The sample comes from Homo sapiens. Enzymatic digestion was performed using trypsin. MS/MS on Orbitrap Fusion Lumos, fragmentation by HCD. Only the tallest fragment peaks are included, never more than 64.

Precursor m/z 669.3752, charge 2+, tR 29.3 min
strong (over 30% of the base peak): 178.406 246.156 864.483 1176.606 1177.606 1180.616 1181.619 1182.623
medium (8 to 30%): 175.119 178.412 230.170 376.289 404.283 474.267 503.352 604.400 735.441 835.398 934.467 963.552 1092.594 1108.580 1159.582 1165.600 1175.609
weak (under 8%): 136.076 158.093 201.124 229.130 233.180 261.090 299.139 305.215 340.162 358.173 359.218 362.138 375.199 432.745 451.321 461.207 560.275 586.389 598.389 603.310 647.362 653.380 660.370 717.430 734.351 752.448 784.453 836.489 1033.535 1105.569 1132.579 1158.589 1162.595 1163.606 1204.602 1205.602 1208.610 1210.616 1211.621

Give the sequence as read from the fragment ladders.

From precursor m/z 669.3752 and charge 2+, the neutral mass comes to 1336.736 Da.

Series: y; read from: C-terminus; start: water plus a proton (19.018):
y1 175.119: +156.101 = R
y2 246.156: +71.037 = A
y3 375.199: +129.043 = E
y4 474.267: +99.068 = V
y5 603.310: +129.043 = E
y6 734.351: +131.041 = M
y7 835.398: +101.047 = T
y8 934.467: +99.069 = V
Remaining mass between the last y ion and MH+: 403.28 = V with the terminal +304.21

Starting from a proton (1.007), the b series reads from the N-terminus:
b1 404.283: +403.276 = V with the terminal +304.21
b2 503.352: +99.069 = V
b3 604.400: +101.048 = T
b4 735.441: +131.041 = M
b5 864.483: +129.042 = E
b6 963.552: +99.069 = V
b7 1092.594: +129.042 = E
From the end of the b ladder to the whole peptide (MH+, less water): 227.14 = a gap, perhaps A + R, or L/I + N, or Q + V

Calculated mass 1336.735 Da; matched peptide (tmtpro)-VVTMEVEAR.

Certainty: 0.99
Matched peaks:
y1-NH3+: 158.093
y1+: 175.119
y2-NH3+: 229.130
y2+: 246.156
whole tag: 305.215
y3-NH3+: 358.173
int(TME): 362.138
y3+: 375.199
a1+: 376.289
b1+: 404.283
int(VTME): 461.207
y4+: 474.267
b2+: 503.352
b3-H2O+: 586.389
y5+: 603.310
b3+: 604.400
precursor-H2O++: 660.370
b4-H2O+: 717.430
y6+: 734.351
b4+: 735.441
y7+: 835.398
a5+: 836.489
b5+: 864.483
y8+: 934.467
b6+: 963.552
b7+: 1092.594